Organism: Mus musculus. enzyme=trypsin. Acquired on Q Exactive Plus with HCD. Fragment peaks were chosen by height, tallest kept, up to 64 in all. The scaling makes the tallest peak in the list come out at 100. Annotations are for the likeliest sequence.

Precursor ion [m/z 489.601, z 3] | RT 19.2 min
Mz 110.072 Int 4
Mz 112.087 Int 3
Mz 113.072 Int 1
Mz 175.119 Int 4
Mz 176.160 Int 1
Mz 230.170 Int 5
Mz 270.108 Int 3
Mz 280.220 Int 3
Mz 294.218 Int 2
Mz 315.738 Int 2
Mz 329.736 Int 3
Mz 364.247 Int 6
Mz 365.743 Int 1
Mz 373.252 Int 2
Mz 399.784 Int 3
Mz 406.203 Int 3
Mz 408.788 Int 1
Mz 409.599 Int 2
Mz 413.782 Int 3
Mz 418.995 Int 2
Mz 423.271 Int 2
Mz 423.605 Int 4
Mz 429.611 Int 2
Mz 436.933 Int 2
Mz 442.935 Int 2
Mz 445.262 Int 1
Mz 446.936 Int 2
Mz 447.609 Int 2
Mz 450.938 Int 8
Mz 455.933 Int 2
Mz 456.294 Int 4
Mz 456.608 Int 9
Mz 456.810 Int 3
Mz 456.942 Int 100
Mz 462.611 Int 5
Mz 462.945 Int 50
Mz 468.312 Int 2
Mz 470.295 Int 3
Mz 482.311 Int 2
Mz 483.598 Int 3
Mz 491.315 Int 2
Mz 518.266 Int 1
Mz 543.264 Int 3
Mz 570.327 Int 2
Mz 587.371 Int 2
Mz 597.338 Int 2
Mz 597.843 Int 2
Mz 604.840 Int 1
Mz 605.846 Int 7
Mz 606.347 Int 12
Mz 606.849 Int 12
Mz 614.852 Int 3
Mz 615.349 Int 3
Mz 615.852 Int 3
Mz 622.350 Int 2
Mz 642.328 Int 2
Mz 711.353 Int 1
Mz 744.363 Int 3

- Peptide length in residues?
  Residue count: 9.

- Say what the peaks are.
  110.072 -> H immonium, 112.087 -> R-NH3 immonium, 175.119 -> y1, 230.170 -> cleaved tag, 294.218 -> b1^2, 329.736 -> b2^2, 364.247 -> b3-H3PO4^2, 406.203 -> y4, 413.782 -> b4-H3PO4^2, 456.942 -> prec-H3PO4^3, 482.311 -> b5-H3PO4^2, 483.598 -> prec-H2O^3, 543.264 -> y5, 642.328 -> y6, 711.353 -> y7-H3PO4

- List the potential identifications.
  (tmt)-K(tmt)AS(ph)VHSSGR (confident, 99%)

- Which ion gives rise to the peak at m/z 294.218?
  Ion: b1^2. m/z: 294.218. Corresponds to the first residue (K), charge 2+.

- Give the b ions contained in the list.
  b1 and b2.